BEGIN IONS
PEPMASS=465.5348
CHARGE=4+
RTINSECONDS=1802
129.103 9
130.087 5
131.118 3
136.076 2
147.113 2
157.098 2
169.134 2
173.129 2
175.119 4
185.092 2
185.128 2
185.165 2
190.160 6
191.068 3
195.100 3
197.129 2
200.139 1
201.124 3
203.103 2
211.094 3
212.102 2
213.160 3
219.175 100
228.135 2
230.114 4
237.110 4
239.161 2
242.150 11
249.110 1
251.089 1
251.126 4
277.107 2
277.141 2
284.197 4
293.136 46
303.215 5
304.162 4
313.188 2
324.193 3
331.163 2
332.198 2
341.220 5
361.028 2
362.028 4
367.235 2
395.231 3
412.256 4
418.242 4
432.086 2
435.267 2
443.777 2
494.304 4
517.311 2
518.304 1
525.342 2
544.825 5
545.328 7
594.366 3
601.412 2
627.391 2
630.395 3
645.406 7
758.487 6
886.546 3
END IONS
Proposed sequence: LQVLAFVTTQLVKDRK
Assignment confidence: 0.98
Molecular formula: C85H147N23O23 | Precursor mass error: +3.3 ppm | Matched intensity: 29% | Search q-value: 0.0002 | Organism: Nitrospira moscoviensis | Precursor neutral mass: 1858.110 Da | Residues whose order the peaks leave open: L1-Q2, L4-A5, V12-K13
Interpreted peaks: 242.150 [b_2]; 129.103 [y_1-H2O]; 645.406 [y_5]; 545.328 [y_9 2+ iso1]; 758.487 [y_6]; 341.220 [b_3]; 544.825 [y_9 2+]; 303.215 [y_2]; 130.087 [y_1-NH3]; 418.242 [y_3]; 284.197 [int. VLA]; 412.256 [int. QVLA]; 494.304 [y_8 2+]; 886.546 [y_7]; 594.366 [y_10 2+]; 324.193 [b_3-NH3]; 627.391 [y_5-H2O]; 443.777 [y_7 2+]; 435.267 [y_7-NH3 2+]; 525.342 [b_5]; 331.163 [int. TTQ]; 332.198 [int. LAF]; 147.113 [y_1]

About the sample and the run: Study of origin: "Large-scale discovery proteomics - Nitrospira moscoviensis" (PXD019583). The sample material stems from Nitrospira moscoviensis. Conditions of this sample: strain: M-1; genome: NZ_CP011801.1; material: cells; medium: NOB mineral salts medium with nitrite; setting: membrane bioreactor, steady state; extract: membrane protein fraction (DDM solubilised). Digested with trypsin. Acquired on Q Exactive.